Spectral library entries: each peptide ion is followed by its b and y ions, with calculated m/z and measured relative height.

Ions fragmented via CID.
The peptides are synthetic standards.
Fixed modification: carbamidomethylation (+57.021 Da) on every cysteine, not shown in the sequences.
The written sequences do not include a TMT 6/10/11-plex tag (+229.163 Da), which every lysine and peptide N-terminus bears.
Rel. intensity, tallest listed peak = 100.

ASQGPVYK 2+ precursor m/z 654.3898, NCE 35
301.207 22 b1
368.234 7 y4 2+
376.276 94 y1
388.239 17 b2
396.744 7 y5 2+
460.774 18 y6 2+
504.290 9 y7 2+
516.298 58 b3
539.339 62 y2
573.319 36 b4
638.407 20 y3
735.460 46 y4
769.441 30 b6
792.482 100 y5
920.540 24 y6
932.504 41 b7
1007.572 61 y7

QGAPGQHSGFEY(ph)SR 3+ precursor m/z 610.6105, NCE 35
262.151 4 y2
317.615 1 y4 2+
358.229 4 b1
391.149 4 y5 2+
415.250 9 b2
419.660 6 y6 2+
453.243 42 b7 2+
463.176 4 y7 2+
486.287 53 b3
496.759 76 b8 2+
505.181 16 y3
525.270 20 b9 2+
531.706 31 y8 2+
583.340 7 b4
595.735 18 y9 2+
598.804 60 b10 2+
624.246 4 y10 2+
634.223 19 y4
640.362 12 b5
663.325 22 b11 2+
672.772 24 y11 2+
708.291 2 y12 2+
736.801 2 y13 2+
768.420 100 b6
781.292 17 y5
784.840 14 b12 2+
828.356 16 b13 2+
838.313 88 y6
905.479 3 b7
925.345 79 y7
992.511 2 b8
1049.533 2 b9
1062.404 7 y8

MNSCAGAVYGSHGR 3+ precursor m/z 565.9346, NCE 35
185.103 1 y3 2+
228.619 2 y4 2+
232.140 4 y2
257.130 5 y5 2+
338.662 18 y6 2+
361.211 3 b1
369.199 6 y3
388.196 18 y7 2+
423.714 6 y8 2+
452.225 13 y9 2+
456.231 12 y4
475.254 6 b2
487.744 6 y10 2+
513.253 68 y5
611.275 2 y12 2+
676.316 100 y6
722.316 6 b4
732.832 7 b12 2+
761.342 4 b13 2+
775.385 26 y7
793.353 7 b5
846.422 5 y8
850.375 17 b6
903.443 10 y9
921.412 43 b7
974.480 3 y10
1020.480 17 b8

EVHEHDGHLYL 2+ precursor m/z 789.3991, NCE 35
359.213 3 b1
458.281 4 b2
488.738 5 b6 2+
517.249 5 b7 2+
545.308 2 y4
560.762 1 y9 2+
585.778 89 b8 2+
595.340 7 b3
602.330 7 y5
642.320 100 b9 2+
717.357 3 y6
723.852 66 b10 2+
724.383 44 b4
854.416 8 y7
861.442 9 b5
976.469 23 b6
983.458 2 y8
1033.490 7 b7
1120.517 3 y9
1170.549 2 b8
1219.585 2 y10

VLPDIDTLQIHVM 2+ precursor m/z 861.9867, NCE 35
329.239 3 b1
386.186 6 y3
442.323 7 b2
499.270 2 y4
539.375 13 b3
654.402 10 b4
737.927 100 b11 2+
767.486 4 b5
787.461 77 b12 2+
841.460 5 y7
882.513 13 b6
983.561 6 b7
1069.571 4 y9
1096.645 7 b8
1224.704 17 b9
1281.651 5 y11
1337.788 34 b10
1394.735 2 y12

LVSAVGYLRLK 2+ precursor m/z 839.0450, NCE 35
343.254 70 b1
376.276 79 y1
442.323 41 b2
461.308 1 y5 2+
489.360 37 y2
489.819 11 y6 2+
529.355 37 b3
539.353 10 y7 2+
574.871 6 y8 2+
594.869 28 b9 2+
600.392 49 b4
618.387 20 y9 2+
645.461 19 y3
651.411 13 b10 2+
667.922 27 y10 2+
699.460 59 b5
756.482 29 b6
758.545 27 y4
919.545 11 b7
921.608 9 y5
978.630 67 y6
1032.629 6 b8
1077.698 42 y7
1148.735 30 y8
1188.730 22 b9
1235.767 100 y9
1301.814 40 b10
1334.836 81 y10

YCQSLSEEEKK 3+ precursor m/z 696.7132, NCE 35
367.270 56 y2 2+
376.276 34 y1
393.234 25 b1
496.313 84 y4 2+
553.264 19 b2
604.350 31 y6 2+
660.892 31 y7 2+
681.323 31 b3
733.534 19 y2
768.355 34 b4
848.453 69 y10 2+
856.932 62 b10 2+
862.576 12 y3
881.439 25 b5
968.471 100 b6
991.619 9 y4
1097.513 25 b7
1120.661 6 y5
1207.693 12 y6
1226.556 22 b8
1320.777 3 y7
1355.599 22 b9
1407.810 3 y8

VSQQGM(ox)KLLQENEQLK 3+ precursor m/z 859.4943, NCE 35
329.239 32 b1
376.276 77 y1
416.271 14 b2
489.360 41 y2
544.329 18 b3
559.306 9 y7 2+
617.418 100 y3
672.388 27 b4
673.897 68 b8 2+
729.409 23 b5
730.439 50 b9 2+
746.461 32 y4
794.468 68 b10 2+
851.019 23 y10 2+
860.504 5 y5
876.445 9 b6
916.011 36 b12 2+
953.048 27 y12 2+
980.532 73 b13 2+
989.547 59 y6
1017.077 14 y13 2+
1044.562 50 b14 2+
1081.106 14 y14 2+
1101.104 59 b15 2+
1117.605 59 y7
1124.622 95 y15 2+
1230.689 41 y8
1343.773 18 y9
1346.787 5 b8